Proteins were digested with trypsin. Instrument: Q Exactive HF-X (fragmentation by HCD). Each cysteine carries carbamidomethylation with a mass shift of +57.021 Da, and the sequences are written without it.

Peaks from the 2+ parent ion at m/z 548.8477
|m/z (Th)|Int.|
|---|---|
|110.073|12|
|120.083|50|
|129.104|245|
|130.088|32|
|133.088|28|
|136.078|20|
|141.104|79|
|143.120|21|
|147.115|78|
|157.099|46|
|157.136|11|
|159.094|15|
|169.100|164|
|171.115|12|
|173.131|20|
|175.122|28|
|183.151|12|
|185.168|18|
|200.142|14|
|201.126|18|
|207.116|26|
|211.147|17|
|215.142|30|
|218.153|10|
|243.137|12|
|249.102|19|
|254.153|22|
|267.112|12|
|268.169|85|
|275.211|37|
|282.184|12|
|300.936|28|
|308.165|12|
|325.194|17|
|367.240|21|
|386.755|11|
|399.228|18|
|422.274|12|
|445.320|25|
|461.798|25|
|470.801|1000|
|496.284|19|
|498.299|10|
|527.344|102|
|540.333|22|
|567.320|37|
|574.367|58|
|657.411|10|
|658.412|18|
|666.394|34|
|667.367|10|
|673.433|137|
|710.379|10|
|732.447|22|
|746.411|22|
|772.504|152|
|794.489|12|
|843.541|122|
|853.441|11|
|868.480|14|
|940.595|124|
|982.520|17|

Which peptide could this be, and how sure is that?
[Carbamyl]-IPAVVEAVKK (85%); alternatively none of these (15%)

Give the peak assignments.
147.115 y1+
275.211 y2+
445.320 y4+
574.367 y5+
673.433 y6+
772.504 y7+
386.755 y7++
843.541 y8+
422.274 y8++
940.595 y9+
470.801 y9++
157.099 b1+
254.153 b2+
325.194 b3+
130.088 y1-NH3+
461.798 y9-H2O++
129.104 a1+
540.333 parent-NH3++
141.104 int(PA-CO)
143.120 int(AV-CO)
169.100 int(PA)
171.115 int(AV)
268.169 int(PAV)
367.240 int(PAVV)
399.228 int(AVVE)
496.284 int(PAVVE)
567.320 int(PAVVEA)

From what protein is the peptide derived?
Chaperone protein DnaK (dnaK, A0AAW8R8X6, Carnobacterium divergens), residues 317 to 326; the same sequence is also encoded elsewhere (other genes: 1).

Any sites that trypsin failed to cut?
1 skipped, after K9.

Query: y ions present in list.
y1, y2, y4, y5, y6, y7, y8 and y9.